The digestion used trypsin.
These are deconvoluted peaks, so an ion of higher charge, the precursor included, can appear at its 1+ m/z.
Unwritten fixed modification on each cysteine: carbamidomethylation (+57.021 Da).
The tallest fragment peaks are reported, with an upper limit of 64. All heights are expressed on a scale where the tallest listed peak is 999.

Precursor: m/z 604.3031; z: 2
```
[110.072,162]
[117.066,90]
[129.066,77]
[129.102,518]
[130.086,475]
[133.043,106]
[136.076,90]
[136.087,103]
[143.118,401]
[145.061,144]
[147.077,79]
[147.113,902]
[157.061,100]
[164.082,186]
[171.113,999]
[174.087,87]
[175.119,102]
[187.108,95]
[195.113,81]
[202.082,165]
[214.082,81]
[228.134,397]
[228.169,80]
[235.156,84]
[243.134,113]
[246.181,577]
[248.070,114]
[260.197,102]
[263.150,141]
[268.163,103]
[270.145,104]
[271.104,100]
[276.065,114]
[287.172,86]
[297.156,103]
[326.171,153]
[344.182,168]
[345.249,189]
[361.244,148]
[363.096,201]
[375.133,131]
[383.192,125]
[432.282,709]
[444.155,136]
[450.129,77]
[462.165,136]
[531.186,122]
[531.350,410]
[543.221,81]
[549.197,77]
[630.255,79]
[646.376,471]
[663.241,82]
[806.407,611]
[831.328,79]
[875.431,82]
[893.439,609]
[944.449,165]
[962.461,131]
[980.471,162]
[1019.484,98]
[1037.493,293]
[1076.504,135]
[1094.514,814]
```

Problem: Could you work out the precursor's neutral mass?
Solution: 1206.592 Da. Working: subtract the proton mass 1.00728 from the m/z, then multiply by 2.

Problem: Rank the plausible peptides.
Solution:
  LGGSSCDVSVVK, 99%

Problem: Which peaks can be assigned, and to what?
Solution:
117.066,int GS-CO
129.102,y(1)-H2O
130.086,y(1)-NH3
133.043,immonium C(cam)
143.118,a(2)
145.061,int GS
147.113,y(1)
171.113,b(2)
187.108,int VS
202.082,int GGS
228.134,b(3)
228.169,y(2)-H2O
246.181,y(2)
248.070,int SC
276.065,int CD
297.156,b(4)-H2O
345.249,y(3)
363.096,int SCD
375.133,int CDV
432.282,y(4)
450.129,int SSCD
462.165,int SCDV
531.350,y(5)
646.376,y(6)
806.407,y(7)
875.431,y(8)-H2O
893.439,y(8)
962.461,y(9)-H2O
980.471,y(9)
1019.484,y(10)-H2O
1037.493,y(10)
1076.504,y(11)-H2O
1094.514,y(11)

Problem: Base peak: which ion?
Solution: m/z 171.113 is assigned as b(2), that is, the first 2 residues (LG), charge 1+.

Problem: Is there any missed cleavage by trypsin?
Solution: No.